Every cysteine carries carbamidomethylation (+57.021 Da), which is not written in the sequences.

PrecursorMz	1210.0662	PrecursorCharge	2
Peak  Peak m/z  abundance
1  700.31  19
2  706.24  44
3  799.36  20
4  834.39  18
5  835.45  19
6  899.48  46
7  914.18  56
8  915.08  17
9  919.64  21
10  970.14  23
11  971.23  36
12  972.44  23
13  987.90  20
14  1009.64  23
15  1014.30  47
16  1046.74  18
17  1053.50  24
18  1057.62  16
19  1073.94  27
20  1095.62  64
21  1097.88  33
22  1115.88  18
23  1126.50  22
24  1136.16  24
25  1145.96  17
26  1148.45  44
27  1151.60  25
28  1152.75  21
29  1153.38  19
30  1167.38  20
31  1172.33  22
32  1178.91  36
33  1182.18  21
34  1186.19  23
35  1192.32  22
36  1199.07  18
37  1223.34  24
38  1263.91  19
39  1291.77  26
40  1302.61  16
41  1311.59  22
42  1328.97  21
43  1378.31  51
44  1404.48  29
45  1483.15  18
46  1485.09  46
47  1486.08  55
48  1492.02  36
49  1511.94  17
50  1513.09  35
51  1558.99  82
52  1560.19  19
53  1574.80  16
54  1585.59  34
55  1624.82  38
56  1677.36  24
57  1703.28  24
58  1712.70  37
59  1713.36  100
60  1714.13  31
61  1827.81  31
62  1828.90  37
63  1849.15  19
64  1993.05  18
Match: (+42.01)-ADEEAAAQAAASLQDTGAPTVFDK
Confidence: 90%
Next best: n/a
Explained intensity: 16%
Bonds covered: 6 of 23
Protein match: HIT domain-containing protein (KP509_17G033200, A0A8T2STC2)
Neutral mass: 2418.118 Da
Assigned peaks:
* 706.24 = y6+
* 834.39 = y8+
* 1178.91 = y11+
* 1291.77 = y12+
* 700.31 = b7+
* 899.48 = b9+
* 1585.59 = b16+
* 1574.80 = y16-NH3+
* 1624.82 = b17-H2O+
* 1993.05 = b21-H2O+

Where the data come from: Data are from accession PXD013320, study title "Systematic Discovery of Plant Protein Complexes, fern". This sample is of Ceratopteris richardii origin. Experimental condition: run type: fraction series; material: frond extract; extract: native extract, size exclusion chromatography. Digestion: trypsin. These spectra were measured on Orbitrap Fusion. Fragment tolerance: 0.5 m/z.